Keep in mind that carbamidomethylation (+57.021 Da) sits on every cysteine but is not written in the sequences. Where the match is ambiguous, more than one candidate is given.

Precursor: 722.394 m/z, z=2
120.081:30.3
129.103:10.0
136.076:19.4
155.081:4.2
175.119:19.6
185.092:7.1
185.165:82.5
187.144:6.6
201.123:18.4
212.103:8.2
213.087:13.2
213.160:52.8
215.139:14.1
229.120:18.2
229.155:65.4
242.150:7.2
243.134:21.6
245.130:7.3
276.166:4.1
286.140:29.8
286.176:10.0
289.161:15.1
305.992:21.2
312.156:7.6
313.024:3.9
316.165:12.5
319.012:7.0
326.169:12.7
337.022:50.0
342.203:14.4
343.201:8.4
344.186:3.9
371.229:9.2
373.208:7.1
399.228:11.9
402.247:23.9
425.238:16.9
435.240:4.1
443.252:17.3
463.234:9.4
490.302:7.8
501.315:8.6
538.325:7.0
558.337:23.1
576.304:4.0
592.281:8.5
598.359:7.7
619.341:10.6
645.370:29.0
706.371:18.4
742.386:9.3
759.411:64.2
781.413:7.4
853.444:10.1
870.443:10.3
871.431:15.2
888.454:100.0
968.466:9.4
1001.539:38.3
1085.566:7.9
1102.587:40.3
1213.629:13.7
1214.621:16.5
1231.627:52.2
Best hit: LVQ(deam)TLENSGVLNR (near certain, 99%)
Formula: C61H106N18O22 | Monoisotopic mass: 1442.7729 Da | From protein: Centrosomal protein 43 (CEP43, O95684) | Protein's organism: Homo sapiens | Observed mass: 1442.773 Da | Order not fixed by the main ion series: L1-V2
Fragment annotation:
120.081:30.3 (none)
129.103:10.0 (none)
136.076:19.4 (none)
155.081:4.2 (none)
175.119:19.6 (y1)
185.092:7.1 (none)
185.165:82.5 (a2)
187.144:6.6 (int TL-CO)
201.123:18.4 (none)
212.103:8.2 (none)
213.087:13.2 (none)
213.160:52.8 (b2)
215.139:14.1 (int TL)
229.120:18.2 (none)
229.155:65.4 (none)
242.150:7.2 (none)
243.134:21.6 (int LE)
245.130:7.3 (none)
276.166:4.1 (none)
286.140:29.8 (none)
286.176:10.0 (none)
289.161:15.1 (y2)
305.992:21.2 (none)
312.156:7.6 (none)
313.024:3.9 (none)
316.165:12.5 (none)
319.012:7.0 (none)
326.169:12.7 (none)
337.022:50.0 (none)
342.203:14.4 (b3)
343.201:8.4 (none)
344.186:3.9 (none)
371.229:9.2 (none)
373.208:7.1 (none)
399.228:11.9 (none)
402.247:23.9 (y3)
425.238:16.9 (b4-H2O)
435.240:4.1 (none)
443.252:17.3 (b4)
463.234:9.4 (none)
490.302:7.8 (none)
501.315:8.6 (y4)
538.325:7.0 (b5-H2O)
558.337:23.1 (y5)
576.304:4.0 (none)
592.281:8.5 (none)
598.359:7.7 (none)
619.341:10.6 (none)
645.370:29.0 (y6)
706.371:18.4 (none)
742.386:9.3 (y7-NH3)
759.411:64.2 (y7)
781.413:7.4 (b7-H2O)
853.444:10.1 (none)
870.443:10.3 (y8-H2O)
871.431:15.2 (y8-NH3)
888.454:100.0 (y8)
968.466:9.4 (none)
1001.539:38.3 (y9)
1085.566:7.9 (y10-NH3)
1102.587:40.3 (y10)
1213.629:13.7 (y11-H2O)
1214.621:16.5 (none)
1231.627:52.2 (y11)
Further peaks fit a co-eluting peptide: DLGIIEAEGTVGGPL (2+, m/z 720.88): b2 229.120, y2 229.155, b3 286.140, y3 286.176, y4 343.201, b4 399.228

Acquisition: The sample material stems from Homo sapiens. Fragmented using HCD.